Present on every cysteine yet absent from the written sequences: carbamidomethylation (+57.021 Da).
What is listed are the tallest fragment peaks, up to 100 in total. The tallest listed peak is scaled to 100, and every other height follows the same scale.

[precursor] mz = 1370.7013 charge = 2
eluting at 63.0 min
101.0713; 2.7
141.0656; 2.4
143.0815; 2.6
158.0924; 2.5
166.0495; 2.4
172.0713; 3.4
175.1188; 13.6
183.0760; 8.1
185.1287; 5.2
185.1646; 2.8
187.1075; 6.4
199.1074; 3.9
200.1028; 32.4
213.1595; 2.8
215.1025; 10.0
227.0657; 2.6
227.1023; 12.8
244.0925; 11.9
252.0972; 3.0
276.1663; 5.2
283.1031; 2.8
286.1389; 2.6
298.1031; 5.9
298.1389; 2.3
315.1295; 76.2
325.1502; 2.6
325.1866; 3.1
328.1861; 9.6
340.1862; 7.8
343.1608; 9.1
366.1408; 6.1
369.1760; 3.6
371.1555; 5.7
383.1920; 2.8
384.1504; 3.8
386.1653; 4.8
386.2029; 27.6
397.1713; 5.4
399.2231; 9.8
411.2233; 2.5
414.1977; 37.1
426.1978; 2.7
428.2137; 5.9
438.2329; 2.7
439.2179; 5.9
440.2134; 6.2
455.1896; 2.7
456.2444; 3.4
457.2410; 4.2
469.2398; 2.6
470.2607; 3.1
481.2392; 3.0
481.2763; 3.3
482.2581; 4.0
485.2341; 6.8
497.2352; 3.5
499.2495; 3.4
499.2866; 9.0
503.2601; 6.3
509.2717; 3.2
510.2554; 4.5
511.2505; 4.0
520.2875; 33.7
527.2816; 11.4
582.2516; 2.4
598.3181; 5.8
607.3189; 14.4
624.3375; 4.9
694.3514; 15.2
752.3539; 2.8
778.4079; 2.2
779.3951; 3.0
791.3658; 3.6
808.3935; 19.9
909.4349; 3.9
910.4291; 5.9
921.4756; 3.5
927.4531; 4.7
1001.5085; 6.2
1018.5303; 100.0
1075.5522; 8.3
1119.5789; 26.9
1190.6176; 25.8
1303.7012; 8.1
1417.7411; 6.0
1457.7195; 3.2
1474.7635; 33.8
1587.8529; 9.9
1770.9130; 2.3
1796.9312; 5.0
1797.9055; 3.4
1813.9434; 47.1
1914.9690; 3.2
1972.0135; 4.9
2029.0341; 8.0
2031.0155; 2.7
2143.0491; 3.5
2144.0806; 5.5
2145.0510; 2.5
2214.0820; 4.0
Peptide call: AQDVIANGGTPEIGNLATPINSSPFTR
Estimated confidence: secure, 99%
Alternative assignments: none found
Monoisotopic mass: 2739.3828 Da | Mass error: +1.9 ppm | Matched intensity: 84% | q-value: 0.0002 | Taxon: Synechococcus elongatus | Observed mass: 2739.388 Da
Peak labels:
| m/z | ion |
|---|---|
| 101.0713 | immonium Q |
| 158.0924 | y1-NH3 |
| 172.0713 | internal-NG |
| 175.1188 | y1 |
| 183.0760 | b2-NH3 |
| 185.1287 | internal-IA |
| 185.1646 | internal-VI-CO |
| 187.1075 | internal-DV-CO |
| 199.1074 | internal-TP |
| 200.1028 | b2 |
| 213.1595 | internal-VI |
| 215.1025 | internal-DV |
| 227.1023 | internal-PE |
| 244.0925 | internal-QD |
| 276.1663 | y2 |
| 298.1031 | b3-NH3 |
| 315.1295 | b3 |
| 325.1866 | internal-PIN |
| 328.1861 | internal-DVI |
| 340.1862 | internal-PEI |
| 343.1608 | internal-QDV |
| 386.1653 | internal-NSSP |
| 386.2029 | a4 |
| 397.1713 | b4-NH3 |
| 399.2231 | internal-DVIA |
| 414.1977 | b4 |
| 456.2444 | internal-QDVI |
| 499.2495 | internal-PINSS |
| 499.2866 | a5 |
| 503.2601 | y4-NH3 |
| 509.2717 | b5-H2O |
| 510.2554 | b5-NH3 |
| 511.2505 | internal-PEIGN |
| 520.2875 | y4 |
| 527.2816 | b5 |
| 598.3181 | b6 |
| 607.3189 | y5 |
| 624.3375 | internal-PEIGNL |
| 694.3514 | y6 |
| 752.3539 | b8-NH3 |
| 791.3658 | y7-NH3 |
| 808.3935 | y7 |
| 909.4349 | b10-H2O |
| 910.4291 | b10-NH3 |
| 921.4756 | y8 |
| 927.4531 | b10 |
| 1001.5085 | y9-NH3 |
| 1018.5303 | y9 |
| 1119.5789 | y10 |
| 1190.6176 | y11 |
| 1303.7012 | y12 |
| 1417.7411 | y13 |
| 1474.7635 | y14 |
| 1587.8529 | y15 |
| 1796.9312 | y17-NH3 |
| 1813.9434 | y17 |
| 1972.0135 | y19 |
| 2029.0341 | y20 |

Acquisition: Organism: Synechococcus elongatus PCC 7942 = FACHB-805. The study examines how thylakoid membranes and photosynthetic complexes are formed in the cyanobacterium Synechococcus elongatus PCC 7942. Thylakoid biogenesis was modulated by light: cultures were grown 14 days under growth light or high light, then the high-light culture was moved to low light for 5 days. Thylakoid membrane proteomes were compared across these stages by label-free quantification. Experimental condition: strain: PCC 7942; material: isolated thylakoid membranes; genotype: wild type; medium: BG11; treatment: growth light (40 µmol photons m-2 s-1); time: 14 days. Proteins were digested with trypsin. The instrument used was Q Exactive.